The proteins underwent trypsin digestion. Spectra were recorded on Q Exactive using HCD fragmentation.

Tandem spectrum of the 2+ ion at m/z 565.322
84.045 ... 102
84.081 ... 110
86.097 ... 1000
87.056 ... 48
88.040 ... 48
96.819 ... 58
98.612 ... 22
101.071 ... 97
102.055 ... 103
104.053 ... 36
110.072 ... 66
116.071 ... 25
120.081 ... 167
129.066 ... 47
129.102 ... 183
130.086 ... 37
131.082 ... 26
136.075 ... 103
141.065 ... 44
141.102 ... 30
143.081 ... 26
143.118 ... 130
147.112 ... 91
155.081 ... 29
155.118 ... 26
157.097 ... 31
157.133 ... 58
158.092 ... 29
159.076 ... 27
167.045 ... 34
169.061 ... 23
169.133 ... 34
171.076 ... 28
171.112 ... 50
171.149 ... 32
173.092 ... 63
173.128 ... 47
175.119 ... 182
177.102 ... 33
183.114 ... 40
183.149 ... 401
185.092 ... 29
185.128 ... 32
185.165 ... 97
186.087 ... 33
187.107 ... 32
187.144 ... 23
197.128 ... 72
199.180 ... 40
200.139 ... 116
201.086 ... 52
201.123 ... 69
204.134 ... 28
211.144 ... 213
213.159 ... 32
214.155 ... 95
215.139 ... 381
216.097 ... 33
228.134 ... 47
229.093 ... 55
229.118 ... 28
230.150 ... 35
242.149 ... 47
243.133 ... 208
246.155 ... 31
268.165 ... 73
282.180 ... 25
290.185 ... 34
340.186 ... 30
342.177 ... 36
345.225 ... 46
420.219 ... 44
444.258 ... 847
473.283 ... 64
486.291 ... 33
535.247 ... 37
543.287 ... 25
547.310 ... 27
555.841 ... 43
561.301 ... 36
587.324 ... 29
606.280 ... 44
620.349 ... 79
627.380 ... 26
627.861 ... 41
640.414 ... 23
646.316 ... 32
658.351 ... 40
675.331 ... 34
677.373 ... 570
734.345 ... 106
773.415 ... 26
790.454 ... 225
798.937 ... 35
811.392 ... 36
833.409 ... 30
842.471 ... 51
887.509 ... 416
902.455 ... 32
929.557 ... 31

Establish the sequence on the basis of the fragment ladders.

The precursor has m/z 565.322 and charge 2+, which gives a neutral mass of 1128.629 Da.

y ladder (C-terminus first), start = water + proton (19.018):
y1 175.119: +156.101 = R
y2 246.155: +71.036 = A
y3 345.225: +99.070 = V
y4 473.283: +128.058 = Q
y5 620.349: +147.066 = F
y6 677.373: +57.024 = G
y7 790.454: +113.081 = L/I
y8 887.509: +97.055 = P
Mass difference, last y ion to MH+: 242.13 = a gap consistent with E + L/I, or K + N

The b-ion series, read from the N-terminus, with a start of 1.007 (one proton):
b2 243.133: +242.126 = a gap consistent with E + L/I, or K + N
b3 340.186: +97.053 = P

These steps get as far as <242.126>PLGFQVAR, leaving the gaps open. Leu and Ile weigh the same, so both are written L.

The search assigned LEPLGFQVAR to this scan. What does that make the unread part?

242.126 Da is LE, whose residues add up to 242.127.
The peptide's calculated mass is 1128.629 Da.

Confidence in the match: 99%
Marked peaks: [(175.119, "y1"), (246.155, "y2"), (345.225, "y3"), (473.283, "y4"), (620.349, "y5"), (677.373, "y6"), (790.454, "y7"), (887.509, "y8"), (444.258, "y8++"), (243.133, "b2"), (340.186, "b3"), (158.092, "y1-NH3"), (215.139, "a2"), (143.118, "int. LG-CO"), (171.112, "int. LG"), (183.149, "int. PL-CO"), (200.139, "int. QV-CO"), (211.144, "int. PL"), (228.134, "int. QV"), (268.165, "int. PLG"), (84.045, "immonium E-H2O"), (86.097, "immonium L/I"), (101.071, "immonium Q"), (102.055, "immonium E"), (120.081, "immonium F")]